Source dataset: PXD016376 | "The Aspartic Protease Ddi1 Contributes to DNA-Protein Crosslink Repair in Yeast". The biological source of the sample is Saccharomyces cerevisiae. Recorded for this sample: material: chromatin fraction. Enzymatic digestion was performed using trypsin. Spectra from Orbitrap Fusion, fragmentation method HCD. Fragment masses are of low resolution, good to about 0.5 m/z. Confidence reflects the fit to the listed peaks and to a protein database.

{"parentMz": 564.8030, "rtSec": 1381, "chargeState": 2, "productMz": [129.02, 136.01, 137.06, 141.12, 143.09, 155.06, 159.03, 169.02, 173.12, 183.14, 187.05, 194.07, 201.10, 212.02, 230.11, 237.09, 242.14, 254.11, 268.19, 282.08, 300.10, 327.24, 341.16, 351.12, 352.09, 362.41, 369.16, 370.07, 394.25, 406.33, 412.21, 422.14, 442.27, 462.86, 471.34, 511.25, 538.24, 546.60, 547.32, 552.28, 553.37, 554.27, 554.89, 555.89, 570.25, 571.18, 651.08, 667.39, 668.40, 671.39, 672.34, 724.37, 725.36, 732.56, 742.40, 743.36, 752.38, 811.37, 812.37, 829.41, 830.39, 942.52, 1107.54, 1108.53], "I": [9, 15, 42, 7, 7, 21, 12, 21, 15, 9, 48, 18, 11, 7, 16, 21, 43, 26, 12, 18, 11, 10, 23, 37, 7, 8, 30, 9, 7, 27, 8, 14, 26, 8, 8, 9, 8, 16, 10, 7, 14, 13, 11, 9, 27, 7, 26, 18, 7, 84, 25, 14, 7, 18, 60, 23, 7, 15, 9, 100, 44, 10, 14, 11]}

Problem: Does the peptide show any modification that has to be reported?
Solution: Yes, it is modified: a heavy SILAC label on K11.

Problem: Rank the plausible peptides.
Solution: EGLSATQTVSK[+8.0142] [near certain]

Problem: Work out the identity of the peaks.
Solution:
| m/z | ion |
|---|---|
| 137.06 | y1-H2O |
| 155.06 | y1 |
| 159.03 | a2 |
| 169.02 | b2-H2O |
| 187.05 | b2 |
| 242.14 | y2 |
| 282.08 | b3-H2O |
| 300.10 | b3 |
| 341.16 | y3 |
| 369.16 | b4-H2O |
| 370.07 | b4-H2O M+1 |
| 442.27 | y4 |
| 552.28 | y5-H2O |
| 570.25 | y5 |
| 571.18 | y5 M+1 |
| 671.39 | y6 |
| 672.34 | y6 M+1 |
| 724.37 | y7-H2O |
| 742.40 | y7 |
| 743.36 | y7 M+1 |
| 829.41 | y8 |
| 830.39 | y8 M+1 |
| 942.52 | y9 |